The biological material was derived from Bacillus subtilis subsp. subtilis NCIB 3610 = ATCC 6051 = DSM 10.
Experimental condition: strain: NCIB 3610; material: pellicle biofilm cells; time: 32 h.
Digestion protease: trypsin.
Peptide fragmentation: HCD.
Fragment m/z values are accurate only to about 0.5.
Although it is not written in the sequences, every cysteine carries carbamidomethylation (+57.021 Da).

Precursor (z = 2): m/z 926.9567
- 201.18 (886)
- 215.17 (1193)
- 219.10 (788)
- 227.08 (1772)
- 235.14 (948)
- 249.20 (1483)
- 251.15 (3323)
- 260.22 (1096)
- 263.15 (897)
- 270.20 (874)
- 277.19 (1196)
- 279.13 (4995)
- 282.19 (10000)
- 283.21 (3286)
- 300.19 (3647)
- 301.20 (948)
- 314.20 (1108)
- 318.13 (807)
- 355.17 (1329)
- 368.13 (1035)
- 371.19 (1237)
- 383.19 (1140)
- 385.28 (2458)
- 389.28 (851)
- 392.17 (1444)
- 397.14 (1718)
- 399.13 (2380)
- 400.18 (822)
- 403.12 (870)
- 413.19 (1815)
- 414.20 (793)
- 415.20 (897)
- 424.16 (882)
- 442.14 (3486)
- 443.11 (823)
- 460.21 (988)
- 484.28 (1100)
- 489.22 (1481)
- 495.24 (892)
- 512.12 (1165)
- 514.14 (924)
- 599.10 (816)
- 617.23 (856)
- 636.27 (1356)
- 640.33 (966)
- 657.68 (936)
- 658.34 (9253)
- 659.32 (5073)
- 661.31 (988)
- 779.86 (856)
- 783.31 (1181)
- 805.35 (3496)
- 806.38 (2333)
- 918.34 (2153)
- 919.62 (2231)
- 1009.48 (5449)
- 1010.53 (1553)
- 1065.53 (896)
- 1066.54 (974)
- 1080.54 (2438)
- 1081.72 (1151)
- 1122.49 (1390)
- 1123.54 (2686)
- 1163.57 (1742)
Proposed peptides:
1. MFYLAM[Oxidation]APEFFGTIAK (good)
Elemental formula: C89H129N17O22S2 | Calculated mass: 1851.8940 Da | Intensity explained: 25% | Backbone bonds with an ion: 7 of 15
Marked peaks:
1009.48 → y9
279.13 → b2
442.14 → b3
251.15 → a2
1080.54 → y10
1010.53 → y9+i
489.22 → y5
636.27 → y6
783.31 → y7
1081.72 → y10+i
314.20 → y3-NH3
415.20 → y4-NH3
424.16 → b3-H2O
443.11 → b3+i